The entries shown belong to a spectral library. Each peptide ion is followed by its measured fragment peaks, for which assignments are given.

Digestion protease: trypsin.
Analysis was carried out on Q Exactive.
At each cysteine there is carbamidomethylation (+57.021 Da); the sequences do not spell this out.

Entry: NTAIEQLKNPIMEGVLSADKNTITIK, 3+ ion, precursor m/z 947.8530
198.085	9	b2-H2O
199.072	6	b2-NH3
199.943	7	?
216.098	63	b2
242.187	6	y2-H2O
258.109	7	int(EQ)
259.140	11	a3
260.197	11	y2
261.091	7	int(ME)
269.126	15	b3-H2O
287.135	52	b3
318.112	11	int(MEG)
325.188	7	int(NPI)
342.131	8	?
361.245	18	y3
371.193	9	int(IEQ)
400.220	19	b4
529.262	9	b5
545.812	13	y10++
613.332	7	?
657.323	10	b6
689.419	15	y6
712.362	10	?
730.375	16	?
752.393	7	b7-H2O
753.382	13	b7-NH3
770.401	34	b7
797.455	6	?
817.516	27	y7
843.458	9	?
898.497	12	b8
926.494	8	?
932.543	26	y8
944.504	11	?
982.539	6	?
994.535	13	b9-H2O
995.523	19	b9-NH3
1003.582	21	y9
1004.573	9	?
1012.544	80	b9
1036.577	18	y19++
1057.593	6	?
1072.600	7	y10-H2O
1090.611	100	y10
1093.114	6	y20++
1109.605	15	b10
1148.638	6	y21-NH3++
1194.684	8	a11
1203.699	92	y11
1213.669	10	?
1222.680	31	b11
1302.769	7	y12
1353.720	8	b12
1359.782	40	y13
1488.827	19	y14
1619.875	45	y15
1830.000	41	y17
1926.018	9	y18-H2O
1944.042	26	y18
2072.134	10	y19
2423.300	7	?
2441.312	17	?
2555.402	13	y23
2840.525	20	?
Confidence: 99%

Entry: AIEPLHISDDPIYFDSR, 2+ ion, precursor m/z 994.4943
157.134	7	a2
175.119	3	y1
183.149	3	?
185.129	7	b2
199.158	2	?
223.156	7	int(LH-CO)
228.135	1	?
245.125	1	y2-NH3
251.151	6	int(LH)
262.151	29	y2
320.208	2	?
348.203	11	int(PLH)
358.136	2	?
377.178	2	y3
392.230	3	?
394.110	1	?
406.209	2	?
459.236	3	?
461.287	3	int(PLHI)
524.247	3	y4
568.237	5	?
633.373	7	a6
661.368	10	b6
687.310	4	y5
746.457	2	a7
774.452	7	b7
778.375	5	?
879.433	3	y7-H2O
880.423	2	y7-NH3
889.406	2	?
897.447	100	y7
951.488	1	?
985.989	1	?
1012.474	15	y8
1091.533	7	b10
1127.499	6	y9
1203.536	1	?
1210.612	1	?
1214.534	55	y10
1327.617	34	y11
1464.676	26	y12
1576.324	1	?
1576.550	3	?
1577.750	1	y13
1638.886	10	?
1640.899	1	?
1674.795	11	?
1727.836	1	?
1785.847	3	y15-H2O
Confidence: 99%

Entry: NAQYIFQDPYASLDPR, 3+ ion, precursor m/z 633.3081
101.071	13	Q immonium
120.081	26	F immonium
129.103	21	?
130.065	22	?
130.086	7	?
136.076	29	Y immonium
143.118	10	?
147.113	17	?
158.093	5	a2
171.113	5	?
173.129	7	?
175.120	11	y1
183.149	29	?
186.124	8	?
201.124	6	?
202.082	12	?
211.144	12	?
228.135	5	?
233.129	6	?
255.145	6	y2-NH3
257.125	8	?
268.166	19	?
272.172	89	y2
285.155	5	y5-H2O++
310.176	9	?
314.145	16	b3
317.176	18	?
321.156	9	?
367.198	18	?
371.166	5	?
391.161	7	?
438.236	11	?
477.207	8	b4
495.254	49	?
544.808	4	?
587.308	7	y5
642.826	7	?
658.343	4	y6
691.344	10	?
699.863	4	?
708.363	37	?
712.366	4	?
821.426	5	y7
861.445	18	?
878.472	47	?
918.458	9	y8
932.475	10	?
991.543	16	?
1029.489	13	?
1056.495	6	?
1088.591	14	?
1171.570	7	?
1187.581	88	?
1215.586	64	?
1216.563	11	?
1293.615	9	b11-H2O
1300.660	51	?
1311.635	15	?
1328.668	100	?
1329.645	11	?
1413.739	14	?
1414.767	4	?
1424.722	9	?
1441.735	49	?
Confidence: 99%

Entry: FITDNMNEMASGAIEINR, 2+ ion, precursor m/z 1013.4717
104.053	6	M immonium
120.081	100	F immonium
175.118	35	y1
216.098	8	int(ASG)
233.164	87	a2
243.133	12	int(IE)
261.158	27	b2
272.135	15	y2-NH3
289.160	24	y2
290.315	6	?
331.124	17	int(TDN)
339.555	7	?
375.130	14	int(MNE)
402.244	30	y3
433.189	10	?
442.253	10	?
442.315	13	?
528.972	7	?
531.287	34	y4
546.254	7	?
671.621	8	?
772.429	43	y7
859.459	94	y8
930.495	98	y9
990.861	8	?
1038.833	8	?
1061.531	71	y10
1190.574	38	y11
1304.616	58	y12
1305.636	33	?
1341.077	10	?
1435.651	16	y13
1549.698	13	y14
1891.476	10	?
1900.256	10	?
Confidence: 99%